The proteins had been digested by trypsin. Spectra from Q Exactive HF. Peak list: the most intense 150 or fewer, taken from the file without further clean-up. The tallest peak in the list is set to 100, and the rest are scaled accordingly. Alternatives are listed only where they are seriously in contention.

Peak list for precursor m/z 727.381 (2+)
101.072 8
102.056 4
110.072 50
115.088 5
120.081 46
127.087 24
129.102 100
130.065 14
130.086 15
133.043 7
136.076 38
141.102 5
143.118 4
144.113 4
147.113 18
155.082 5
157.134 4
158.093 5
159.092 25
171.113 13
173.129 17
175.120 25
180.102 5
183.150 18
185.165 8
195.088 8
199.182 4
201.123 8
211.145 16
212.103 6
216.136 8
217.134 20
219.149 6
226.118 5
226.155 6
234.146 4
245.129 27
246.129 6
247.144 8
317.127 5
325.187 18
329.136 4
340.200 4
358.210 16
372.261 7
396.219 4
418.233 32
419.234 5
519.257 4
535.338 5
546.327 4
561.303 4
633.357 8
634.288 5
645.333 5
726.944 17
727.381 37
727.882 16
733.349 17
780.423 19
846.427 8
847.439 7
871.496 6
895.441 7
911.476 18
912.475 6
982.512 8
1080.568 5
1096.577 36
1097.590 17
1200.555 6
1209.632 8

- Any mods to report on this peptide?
  Modifications to report: none.

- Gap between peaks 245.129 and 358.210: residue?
  Difference 113.081, in line with leucine or isoleucine (L/I) (residue mass 113.084).

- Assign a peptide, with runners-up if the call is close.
  FPLNAMFSKPSSK
Est. probability: 99%

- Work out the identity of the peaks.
  - y_1-18, 129.102
- imm. F, 120.081
- parent^2+, 727.381
- y_4, 418.233
- b_2, 245.129
- a_2, 217.134
- y_7, 780.423
- y_1, 147.113
- internal PLN, 325.187
- y_8, 911.476
- parent^2+ isotope, 727.882
- b_3, 358.210
- y_1-17, 130.086
- y_11, 1209.632
- y_9, 982.512
- y_2-18, 216.136
- y_6, 633.357
- b_2 isotope, 246.129
- y_8 isotope, 912.475
- internal NAM, 317.127
- y_4 isotope, 419.234
- y_2, 234.146
- y_5, 546.327
- b_3-18, 340.200

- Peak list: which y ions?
  y1, y2, y4, y5, y6, y7, y8, y9 and y11.

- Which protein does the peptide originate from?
  Actin-related protein 2/3 complex subunit 3 (DPMN_010265, A0A9D4MYH8), residues 110 to 122.

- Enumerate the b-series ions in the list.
  b2 and b3.